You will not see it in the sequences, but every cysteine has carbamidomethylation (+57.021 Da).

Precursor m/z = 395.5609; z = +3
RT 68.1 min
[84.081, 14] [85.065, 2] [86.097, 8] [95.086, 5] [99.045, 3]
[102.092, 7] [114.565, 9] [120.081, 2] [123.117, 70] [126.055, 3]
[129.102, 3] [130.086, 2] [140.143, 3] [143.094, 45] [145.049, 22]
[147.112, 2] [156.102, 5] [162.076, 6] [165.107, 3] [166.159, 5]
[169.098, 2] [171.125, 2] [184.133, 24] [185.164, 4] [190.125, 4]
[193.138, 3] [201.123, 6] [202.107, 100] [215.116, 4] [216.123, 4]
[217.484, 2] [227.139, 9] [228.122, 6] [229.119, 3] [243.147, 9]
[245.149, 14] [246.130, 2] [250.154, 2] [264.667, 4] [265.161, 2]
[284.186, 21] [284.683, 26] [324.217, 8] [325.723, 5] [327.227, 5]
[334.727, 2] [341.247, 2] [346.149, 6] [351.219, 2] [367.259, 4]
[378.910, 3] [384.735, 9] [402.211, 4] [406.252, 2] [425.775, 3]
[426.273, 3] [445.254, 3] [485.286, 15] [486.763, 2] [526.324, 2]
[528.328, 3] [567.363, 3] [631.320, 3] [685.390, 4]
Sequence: VLDLLHEAFK [good]
Modifications: none | Theoretical neutral mass: 1183.6601 Da | Mass error: +0.6 ppm | Explained intensity: 7% | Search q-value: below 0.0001 | Taxon: Mus musculus | Measured neutral mass: 1183.661 Da | Stretches of unproven order: V1-L2, D3-L5, H6-F9
Annotation:
[84.081, 14][Imm-K-NH3] [85.065, 2][?] [86.097, 8][Imm-L/I] [95.086, 5][?] [99.045, 3][?]
[102.092, 7][?] [114.565, 9][?] [120.081, 2][Imm-F] [123.117, 70][?] [126.055, 3][?]
[129.102, 3][y1-H2O] [130.086, 2][y1-NH3] [140.143, 3][?] [143.094, 45][?] [145.049, 22][?]
[147.112, 2][y1] [156.102, 5][?] [162.076, 6][?] [165.107, 3][?] [166.159, 5][?]
[169.098, 2][?] [171.125, 2][?] [184.133, 24][?] [185.164, 4][a2] [190.125, 4][?]
[193.138, 3][?] [201.123, 6][?] [202.107, 100][?] [215.116, 4][?] [216.123, 4][?]
[217.484, 2][?] [227.139, 9][?] [228.122, 6][?] [229.119, 3][?] [243.147, 9][?]
[245.149, 14][?] [246.130, 2][?] [250.154, 2][?] [264.667, 4][?] [265.161, 2][?]
[284.186, 21][?] [284.683, 26][?] [324.217, 8][?] [325.723, 5][?] [327.227, 5][?]
[334.727, 2][?] [341.247, 2][?] [346.149, 6][?] [351.219, 2][?] [367.259, 4][?]
[378.910, 3][?] [384.735, 9][?] [402.211, 4][?] [406.252, 2][?] [425.775, 3][?]
[426.273, 3][?] [445.254, 3][?] [485.286, 15][?] [486.763, 2][y8++] [526.324, 2][?]
[528.328, 3][?] [567.363, 3][?] [631.320, 3][y5] [685.390, 4][?]

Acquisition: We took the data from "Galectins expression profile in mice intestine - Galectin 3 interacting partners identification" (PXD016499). The sample analysed here came from Mus musculus. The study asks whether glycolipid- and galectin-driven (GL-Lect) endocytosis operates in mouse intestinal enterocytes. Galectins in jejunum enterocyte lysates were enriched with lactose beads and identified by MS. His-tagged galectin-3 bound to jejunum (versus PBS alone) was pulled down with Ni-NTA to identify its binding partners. Experimental condition: strain: C57BL/6; material: jejunum enterocytes. Digestion of the proteins employed trypsin. Which fragmentation method? HCD.